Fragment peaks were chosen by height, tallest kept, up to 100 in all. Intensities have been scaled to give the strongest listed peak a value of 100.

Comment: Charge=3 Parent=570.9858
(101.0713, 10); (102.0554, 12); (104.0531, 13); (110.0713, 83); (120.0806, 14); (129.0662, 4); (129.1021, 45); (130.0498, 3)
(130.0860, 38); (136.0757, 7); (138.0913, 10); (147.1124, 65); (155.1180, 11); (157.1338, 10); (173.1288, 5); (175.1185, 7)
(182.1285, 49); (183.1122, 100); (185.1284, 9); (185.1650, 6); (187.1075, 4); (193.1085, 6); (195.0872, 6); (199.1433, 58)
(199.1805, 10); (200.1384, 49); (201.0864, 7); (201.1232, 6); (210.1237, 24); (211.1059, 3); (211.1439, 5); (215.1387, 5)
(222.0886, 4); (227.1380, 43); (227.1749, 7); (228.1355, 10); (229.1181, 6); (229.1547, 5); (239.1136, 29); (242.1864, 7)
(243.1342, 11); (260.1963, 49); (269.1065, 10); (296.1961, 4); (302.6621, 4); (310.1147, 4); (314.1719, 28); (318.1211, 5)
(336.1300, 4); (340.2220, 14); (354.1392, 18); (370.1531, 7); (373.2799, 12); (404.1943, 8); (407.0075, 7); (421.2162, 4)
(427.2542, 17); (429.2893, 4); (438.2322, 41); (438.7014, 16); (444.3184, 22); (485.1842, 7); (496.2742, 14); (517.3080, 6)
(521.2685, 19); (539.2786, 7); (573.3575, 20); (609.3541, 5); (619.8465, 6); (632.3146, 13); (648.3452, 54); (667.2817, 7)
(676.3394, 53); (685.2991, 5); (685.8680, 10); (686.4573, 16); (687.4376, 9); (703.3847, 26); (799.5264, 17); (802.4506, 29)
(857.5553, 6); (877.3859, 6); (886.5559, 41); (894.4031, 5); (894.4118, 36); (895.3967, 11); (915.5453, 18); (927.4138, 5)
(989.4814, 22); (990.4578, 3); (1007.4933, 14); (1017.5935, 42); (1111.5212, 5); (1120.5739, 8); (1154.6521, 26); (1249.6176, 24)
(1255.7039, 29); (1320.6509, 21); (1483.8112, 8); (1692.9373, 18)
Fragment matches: nothing assigned
ID: no peptide assigned
Neutral mass: 1709.936 Da

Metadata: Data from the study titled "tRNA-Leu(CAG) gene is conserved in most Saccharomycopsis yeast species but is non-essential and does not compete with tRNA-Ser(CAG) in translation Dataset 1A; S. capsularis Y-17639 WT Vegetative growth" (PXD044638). The analysed material came from Saccharomycopsis capsularis. The sample: strain: NRRL Y-17639; genotype: wild type; material: cells; medium: YPD agar; time: vegetative growth, 3 days. Cleaved with trypsin. Source instrument: Q Exactive. Peaks come from MaxQuant's processed lists, in which most multiply charged fragments are given as 1+.